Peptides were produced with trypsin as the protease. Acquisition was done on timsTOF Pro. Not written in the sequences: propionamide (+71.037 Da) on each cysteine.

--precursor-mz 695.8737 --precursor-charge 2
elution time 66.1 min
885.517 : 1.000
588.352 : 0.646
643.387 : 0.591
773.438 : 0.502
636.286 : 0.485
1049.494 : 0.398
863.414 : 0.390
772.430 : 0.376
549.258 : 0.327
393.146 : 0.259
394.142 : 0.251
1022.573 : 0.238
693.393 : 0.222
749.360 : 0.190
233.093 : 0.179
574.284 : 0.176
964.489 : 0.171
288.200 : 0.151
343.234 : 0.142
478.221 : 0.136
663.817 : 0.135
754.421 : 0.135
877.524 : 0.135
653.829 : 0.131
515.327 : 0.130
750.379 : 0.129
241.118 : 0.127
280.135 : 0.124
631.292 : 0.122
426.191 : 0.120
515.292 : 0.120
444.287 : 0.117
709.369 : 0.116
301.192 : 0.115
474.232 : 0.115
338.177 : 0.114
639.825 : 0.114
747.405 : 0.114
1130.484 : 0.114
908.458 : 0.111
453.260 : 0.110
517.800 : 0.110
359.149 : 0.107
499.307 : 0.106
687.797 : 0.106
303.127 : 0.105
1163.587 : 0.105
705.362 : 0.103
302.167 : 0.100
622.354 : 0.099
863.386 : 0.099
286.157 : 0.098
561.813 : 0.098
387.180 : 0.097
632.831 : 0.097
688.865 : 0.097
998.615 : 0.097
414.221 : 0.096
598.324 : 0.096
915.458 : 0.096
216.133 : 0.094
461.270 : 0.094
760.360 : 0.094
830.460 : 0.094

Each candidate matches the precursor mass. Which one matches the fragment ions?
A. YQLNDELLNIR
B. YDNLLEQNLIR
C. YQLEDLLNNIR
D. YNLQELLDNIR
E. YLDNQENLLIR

Candidate B. Matched ions (b and y): 2 for A, 7 for B, 1 for C, 1 for D and 2 for E.

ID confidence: secure, 99%
Identified fragments:
- 288.200: y2
- 393.146: b3
- 515.327: y4
- 643.387: y5
- 754.421: y6-18
- 772.430: y6
- 885.517: y7
- 998.615: y8